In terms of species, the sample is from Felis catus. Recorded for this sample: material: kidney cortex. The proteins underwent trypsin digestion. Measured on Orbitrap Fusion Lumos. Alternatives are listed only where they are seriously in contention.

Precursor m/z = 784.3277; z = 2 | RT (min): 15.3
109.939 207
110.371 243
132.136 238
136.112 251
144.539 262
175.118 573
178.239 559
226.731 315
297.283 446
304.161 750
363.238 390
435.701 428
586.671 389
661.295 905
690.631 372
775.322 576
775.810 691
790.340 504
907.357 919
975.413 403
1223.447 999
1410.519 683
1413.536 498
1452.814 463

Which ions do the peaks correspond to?
y1+ +R (175.118); y2+ +E (304.161); y7+ (907.357); y10+ +NSD (1223.447); b4+ (661.295); b5+ +E (790.340); b7+ +QG (975.413); precursor-H2O++ (775.322); precursor-NH3++ (775.810)

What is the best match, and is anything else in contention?
(+229.16)-DNSDEQGC(+57.02)EER (99%)